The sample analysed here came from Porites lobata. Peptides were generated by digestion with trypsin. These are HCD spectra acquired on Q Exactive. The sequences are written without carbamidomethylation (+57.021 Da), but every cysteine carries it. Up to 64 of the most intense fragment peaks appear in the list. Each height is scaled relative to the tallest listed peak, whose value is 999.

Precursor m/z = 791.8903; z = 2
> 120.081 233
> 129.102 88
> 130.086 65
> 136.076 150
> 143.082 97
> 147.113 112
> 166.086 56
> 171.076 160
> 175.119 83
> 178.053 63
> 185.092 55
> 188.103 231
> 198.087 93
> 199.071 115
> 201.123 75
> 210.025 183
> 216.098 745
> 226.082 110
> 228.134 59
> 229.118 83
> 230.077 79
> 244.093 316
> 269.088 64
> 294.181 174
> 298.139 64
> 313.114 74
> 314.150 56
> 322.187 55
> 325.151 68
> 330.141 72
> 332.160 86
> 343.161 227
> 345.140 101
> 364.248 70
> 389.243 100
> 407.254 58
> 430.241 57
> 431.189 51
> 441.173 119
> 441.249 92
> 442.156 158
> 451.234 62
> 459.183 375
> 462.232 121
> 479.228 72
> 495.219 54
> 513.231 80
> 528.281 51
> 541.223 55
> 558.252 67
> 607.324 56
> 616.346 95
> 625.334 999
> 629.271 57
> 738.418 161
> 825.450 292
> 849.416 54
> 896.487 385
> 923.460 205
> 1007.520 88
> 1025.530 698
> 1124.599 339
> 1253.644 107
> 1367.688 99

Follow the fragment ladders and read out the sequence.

The precursor at m/z 791.8903, charge 2+, has a neutral mass of 1581.766 Da.

y ladder, read from the C-terminal end, beginning with water plus a proton (19.018):
y1 147.113: +128.095 = K
y2 294.181: +147.068 = F
y3 441.249: +147.068 = F
y4 528.281: +87.032 = S
y5 625.334: +97.053 = P
y6 738.418: +113.084 = L/I
y7 825.450: +87.032 = S
y8 896.487: +71.037 = A
y9 1025.530: +129.043 = E
y10 1124.599: +99.069 = V
y11 1253.644: +129.045 = E
y12 1367.688: +114.044 = N
The whole peptide (MH+) lies 215.09 above the last y ion, matching a gap that may be N + T, or Q + S (this step gives no order)

b ions read from the N-terminal end; the starting point is a proton (1.007):
b2 216.098: +215.091 = a gap that may be N + T, or Q + S (this step gives no order)
b3 330.141: +114.043 = N
b4 459.183: +129.042 = E
b5 558.252: +99.069 = V

So far the sequence reads <gap 215.091>NEVEASLPSFFK, with masses in place of the unread parts. Mass does not tell L from I, so L stands for either.

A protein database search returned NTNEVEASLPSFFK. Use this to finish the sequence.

215.091 Da is NT, whose residues add up to 215.091.
Calculated mass 1581.767 Da; observed 1581.766 Da.

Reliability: 0.99
Peak labels:
  120.081 F immonium
  129.102 y1-18
  130.086 y1-17
  147.113 y1
  185.092 int(PS)
  188.103 a2
  198.087 b2-18
  199.071 b2-17
  201.123 int(SL)
  216.098 b2
  226.082 int(NE-18)
  229.118 int(EV)
  244.093 int(NE)
  294.181 y2
  313.114 b3-17
  314.150 int(PSF-18)
  325.151 int(NEV-18)
  330.141 b3
  332.160 int(PSF)
  343.161 int(NEV)
  345.140 int(TNE)
  431.189 a4
  441.173 b4-18
  441.249 y3
  442.156 b4-17
  459.183 b4
  479.228 int(PSFF)
  528.281 y4
  541.223 b5-17
  558.252 b5
  607.324 y5-18
  625.334 y5
  738.418 y6
  825.450 y7
  896.487 y8
  1007.520 y9-18
  1025.530 y9
  1124.599 y10
  1253.644 y11
  1367.688 y12